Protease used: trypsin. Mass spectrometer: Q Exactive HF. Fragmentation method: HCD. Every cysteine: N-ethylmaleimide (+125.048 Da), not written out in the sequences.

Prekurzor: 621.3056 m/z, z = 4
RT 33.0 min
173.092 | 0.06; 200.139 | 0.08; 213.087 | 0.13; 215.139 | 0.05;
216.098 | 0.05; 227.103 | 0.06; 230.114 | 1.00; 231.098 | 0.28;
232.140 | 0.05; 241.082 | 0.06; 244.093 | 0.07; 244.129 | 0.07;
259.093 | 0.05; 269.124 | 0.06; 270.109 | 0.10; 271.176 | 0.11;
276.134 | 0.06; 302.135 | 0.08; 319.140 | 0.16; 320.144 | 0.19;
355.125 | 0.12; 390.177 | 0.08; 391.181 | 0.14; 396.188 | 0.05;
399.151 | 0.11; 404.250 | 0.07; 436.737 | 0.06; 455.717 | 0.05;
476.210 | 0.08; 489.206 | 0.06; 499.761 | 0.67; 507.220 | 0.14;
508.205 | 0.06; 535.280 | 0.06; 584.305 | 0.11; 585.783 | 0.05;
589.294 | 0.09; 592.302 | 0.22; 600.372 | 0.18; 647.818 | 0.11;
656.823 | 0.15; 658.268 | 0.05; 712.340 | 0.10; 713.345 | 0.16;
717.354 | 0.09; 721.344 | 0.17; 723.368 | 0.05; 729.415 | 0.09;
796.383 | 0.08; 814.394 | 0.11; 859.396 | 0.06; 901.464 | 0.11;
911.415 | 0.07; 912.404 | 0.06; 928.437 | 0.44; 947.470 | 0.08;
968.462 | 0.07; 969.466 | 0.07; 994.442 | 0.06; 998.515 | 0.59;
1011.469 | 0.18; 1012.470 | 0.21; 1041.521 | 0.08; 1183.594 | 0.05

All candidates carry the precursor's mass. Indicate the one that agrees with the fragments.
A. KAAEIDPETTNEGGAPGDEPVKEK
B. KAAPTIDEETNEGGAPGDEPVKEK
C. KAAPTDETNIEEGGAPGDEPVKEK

C, sequence KAAPTDETNIEEGGAPGDEPVKEK. Matched b and y ion counts: 13 for A, 13 for B and 19 for C.

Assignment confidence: very strong, 99%
Identified fragments:
499.761	y9^2+
998.515	y9
928.437	b9
231.098	internal ET
592.302	y12^2+
600.372	y5
721.344	y14^2+
713.345	b7
656.823	y13^2+
213.087	internal ET-H2O
901.464	y8
584.305	b6
271.176	b3
814.394	b8
647.818	y13-H2O^2+
399.151	internal PGDE
712.340	y14-H2O^2+
270.109	internal PGD
729.415	y6
1041.521	b10
796.383	b8-H2O
200.139	b2
244.093	internal EGG
404.250	y3
911.415	b9-NH3
241.082	internal EE-H2O
227.103	internal EP
535.280	y10^2+
216.098	internal TN
585.783	b11^2+
658.268	internal PTDETN
259.093	internal EE
455.717	b9-H2O^2+
1183.594	y12